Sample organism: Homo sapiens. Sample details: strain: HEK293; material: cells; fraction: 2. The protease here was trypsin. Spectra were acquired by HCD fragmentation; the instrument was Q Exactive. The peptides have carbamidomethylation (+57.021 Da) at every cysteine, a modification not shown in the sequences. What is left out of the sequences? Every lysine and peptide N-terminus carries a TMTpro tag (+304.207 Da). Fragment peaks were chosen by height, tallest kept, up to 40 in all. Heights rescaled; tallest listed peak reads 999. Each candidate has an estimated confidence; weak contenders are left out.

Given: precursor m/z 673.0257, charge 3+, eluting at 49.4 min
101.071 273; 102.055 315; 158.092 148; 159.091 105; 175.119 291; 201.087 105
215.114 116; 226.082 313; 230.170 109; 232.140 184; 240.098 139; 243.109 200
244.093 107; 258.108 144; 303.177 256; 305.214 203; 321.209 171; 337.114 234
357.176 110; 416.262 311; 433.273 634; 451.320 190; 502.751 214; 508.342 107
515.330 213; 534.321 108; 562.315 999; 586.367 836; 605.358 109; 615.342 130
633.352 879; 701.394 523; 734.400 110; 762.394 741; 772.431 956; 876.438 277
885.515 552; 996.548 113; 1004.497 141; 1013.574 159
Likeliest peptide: QEAENQQLADAVLAGR (0.99)
Modifications: only the fixed ones | Elemental formula: C78[13C]7H142N24[15N]2O30 | Calculated mass: 2016.0561 Da | Cleavages seen: 15 of 15 | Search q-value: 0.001 | Species: Homo sapiens | Order not fixed by the main ion series: none
Fragment assignments:
175.119	y1
232.140	y2
303.177	y3
416.262	y4
515.330	y5
586.367	y6
701.394	y7
772.431	y8
885.515	y9
1013.574	y10
433.273	b1
562.315	b2
633.352	b3
762.394	b4
876.438	b5
1004.497	b6
158.092	y1-NH3
215.114	y2-NH3
996.548	y10-NH3
615.342	b3-H2O
534.321	a2
605.358	a3
734.400	a4
201.087	internal EA
226.082	internal EN-H2O
243.109	internal NQ
244.093	internal EN
258.108	internal ADA
357.176	internal ADAV
101.071	imm. Q
102.055	imm. E
305.214	tag ion